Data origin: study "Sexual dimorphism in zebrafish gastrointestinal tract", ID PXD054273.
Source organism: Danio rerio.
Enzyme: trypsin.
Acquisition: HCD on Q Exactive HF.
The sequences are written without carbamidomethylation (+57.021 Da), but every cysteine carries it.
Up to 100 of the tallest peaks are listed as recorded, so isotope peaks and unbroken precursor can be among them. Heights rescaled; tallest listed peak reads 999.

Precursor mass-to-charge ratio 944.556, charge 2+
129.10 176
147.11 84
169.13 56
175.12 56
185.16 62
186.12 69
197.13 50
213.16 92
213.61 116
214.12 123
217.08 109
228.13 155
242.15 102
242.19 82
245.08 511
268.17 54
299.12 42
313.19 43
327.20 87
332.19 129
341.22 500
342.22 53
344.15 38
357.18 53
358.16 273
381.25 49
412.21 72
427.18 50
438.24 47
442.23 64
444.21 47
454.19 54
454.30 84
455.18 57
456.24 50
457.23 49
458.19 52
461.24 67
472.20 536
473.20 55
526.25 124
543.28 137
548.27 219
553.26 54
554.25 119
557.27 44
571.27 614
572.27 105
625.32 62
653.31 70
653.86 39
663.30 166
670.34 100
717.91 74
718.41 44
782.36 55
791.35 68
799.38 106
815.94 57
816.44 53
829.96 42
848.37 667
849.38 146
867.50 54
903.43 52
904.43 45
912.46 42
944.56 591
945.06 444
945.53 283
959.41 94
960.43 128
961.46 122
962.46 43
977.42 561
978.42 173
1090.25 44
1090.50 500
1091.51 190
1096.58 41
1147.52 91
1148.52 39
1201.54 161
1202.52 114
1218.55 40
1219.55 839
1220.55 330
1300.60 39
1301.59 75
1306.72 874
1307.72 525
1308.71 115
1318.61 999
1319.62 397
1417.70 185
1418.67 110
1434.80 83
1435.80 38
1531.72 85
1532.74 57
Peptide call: VLQLKPINDEHVTIIR
P(correct): 0.90
Molecular formula: C85H146N24O24; Explained intensity: 24%; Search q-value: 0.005; Species: Danio rerio; Neutral mass: 1887.097 Da; Order not shown by the fragments: V1-L2, P6-I7, N8-D9, E10-I15
Matched peaks:
* 175.12 = y1
* 185.16 = a2
* 213.16 = b2
* 341.22 = b3
* 342.22 = b3 13C
* 454.30 = b4
* 653.86 = y11++
* 717.91 = y12++
* 718.41 = y12++ 13C
* 829.96 = y14-NH3++
* 867.50 = y7
* 944.56 = precursor++
* 945.06 = precursor++ 13C
* 1096.58 = y9
* 1306.72 = y11
* 1307.72 = y11 13C
* 1308.71 = y11 13C2
* 1434.80 = y12
* 1435.80 = y12 13C
Another precursor seems to contribute: DELNVVEIEGQDSEGQK, 2+, precursor 944.94. Ions: y1 147.11, b2 245.08, y3 332.19, b3 358.16, y4 461.24, b4 472.20, y5 548.27, b5 571.27, y6 663.30, b6 670.34, y7 791.35, y8 848.37, y9 977.42, y10 1090.50, y11 1219.55, y12 1318.61, y14 1531.72